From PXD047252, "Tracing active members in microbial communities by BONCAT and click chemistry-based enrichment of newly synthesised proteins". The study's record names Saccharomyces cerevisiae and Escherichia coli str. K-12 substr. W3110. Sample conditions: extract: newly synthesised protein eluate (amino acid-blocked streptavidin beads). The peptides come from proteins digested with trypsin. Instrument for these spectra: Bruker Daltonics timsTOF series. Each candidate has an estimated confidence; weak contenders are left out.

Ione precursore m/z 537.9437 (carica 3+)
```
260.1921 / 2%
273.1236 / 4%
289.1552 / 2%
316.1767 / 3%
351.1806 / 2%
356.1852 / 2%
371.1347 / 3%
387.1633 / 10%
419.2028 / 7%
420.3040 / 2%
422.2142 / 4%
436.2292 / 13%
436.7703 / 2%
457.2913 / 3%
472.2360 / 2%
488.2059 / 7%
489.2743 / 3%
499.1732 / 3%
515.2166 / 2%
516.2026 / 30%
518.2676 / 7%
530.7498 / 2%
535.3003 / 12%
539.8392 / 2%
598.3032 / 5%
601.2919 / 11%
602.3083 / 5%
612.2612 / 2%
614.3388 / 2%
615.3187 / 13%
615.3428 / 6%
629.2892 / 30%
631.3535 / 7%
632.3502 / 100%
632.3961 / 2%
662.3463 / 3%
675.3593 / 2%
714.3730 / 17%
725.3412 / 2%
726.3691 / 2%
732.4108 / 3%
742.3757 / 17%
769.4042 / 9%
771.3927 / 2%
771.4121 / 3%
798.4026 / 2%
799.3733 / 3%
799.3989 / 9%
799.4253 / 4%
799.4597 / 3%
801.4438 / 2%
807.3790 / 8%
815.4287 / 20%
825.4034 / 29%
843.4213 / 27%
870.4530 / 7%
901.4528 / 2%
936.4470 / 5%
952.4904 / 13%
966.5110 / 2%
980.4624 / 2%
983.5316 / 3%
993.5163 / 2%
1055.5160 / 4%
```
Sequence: RDDEILTHPVFNR, probability 0.99
Formula: C70H110N22O22; Precursor mass error: -4.5 ppm; Intensity explained: 78%; Bond coverage: 9 of 12; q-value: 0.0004; Organism: Escherichia coli; Precursor neutral mass: 1610.809 Da
Assigned peaks:
387.16: b3
419.20: y3-NH3
422.21: b7++
436.23: y3
488.21: a4
499.17: b4-NH3
516.20: b4
518.27: y4-NH3
530.75: b9-NH3++
535.30: y4
601.29: a5
612.26: b5-NH3
615.32: y5-NH3
629.29: b5
632.35: y5
662.35: b11++
714.37: a6
725.34: b6-NH3
742.38: b6
769.40: y6
815.43: a7
825.40: b7-H2O
843.42: b7
870.45: y7
952.49: a8
966.51: y8-NH3
980.46: b8
983.53: y8